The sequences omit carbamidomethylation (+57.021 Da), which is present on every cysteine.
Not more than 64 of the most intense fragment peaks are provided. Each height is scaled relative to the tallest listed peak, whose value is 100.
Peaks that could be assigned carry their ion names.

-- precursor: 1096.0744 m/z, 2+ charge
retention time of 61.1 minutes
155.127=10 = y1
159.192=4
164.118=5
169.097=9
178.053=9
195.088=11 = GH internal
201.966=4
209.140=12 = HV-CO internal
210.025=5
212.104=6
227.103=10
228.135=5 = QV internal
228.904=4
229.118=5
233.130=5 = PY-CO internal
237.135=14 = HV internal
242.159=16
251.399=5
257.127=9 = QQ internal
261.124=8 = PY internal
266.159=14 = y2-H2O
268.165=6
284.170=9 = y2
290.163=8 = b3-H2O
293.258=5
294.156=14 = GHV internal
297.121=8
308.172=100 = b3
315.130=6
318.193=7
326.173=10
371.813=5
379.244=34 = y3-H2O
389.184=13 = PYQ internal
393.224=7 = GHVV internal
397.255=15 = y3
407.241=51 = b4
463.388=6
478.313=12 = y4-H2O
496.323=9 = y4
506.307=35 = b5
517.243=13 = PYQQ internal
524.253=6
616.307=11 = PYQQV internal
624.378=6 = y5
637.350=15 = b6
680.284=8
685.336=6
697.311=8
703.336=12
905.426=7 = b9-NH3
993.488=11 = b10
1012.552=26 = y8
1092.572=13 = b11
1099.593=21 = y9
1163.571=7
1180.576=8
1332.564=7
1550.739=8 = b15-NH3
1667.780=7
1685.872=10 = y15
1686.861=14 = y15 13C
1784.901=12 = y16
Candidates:
1. LGHVVMGNNAVSPYQQVIEK[Label:13C(6)15N(2)], probability 0.99
Modified residues: a heavy SILAC label on K20
Molecular formula: C90[13C]6H155N25[15N]2O29S
Error: -0.2 ppm
Explained intensity: 73%
Cleavages seen: 12 of 19
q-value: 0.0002
Source protein: Eukaryotic translation initiation factor 3 subunit E (EIF3E, P60228)
Position in protein: 388-407
Protein's organism: Homo sapiens

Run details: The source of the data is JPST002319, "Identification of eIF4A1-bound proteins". organism=Homo sapiens. The study identifies proteins bound to the translation initiation factor eIF4A1 in HEK293 cells. Lysates from unlabelled naive cells and heavy-labelled cells expressing SBP-tagged eIF4A1 were subjected to streptavidin pulldown and pooled for a single SILAC LC-MS/MS analysis. The sample: strain: HEK293; material: cells; extract: streptavidin pulldown; silac mix: light naive cells vs heavy SBP-tagged eIF4A1-expressing cells. Peptides were generated by digestion with trypsin. Instrument | Q Exactive.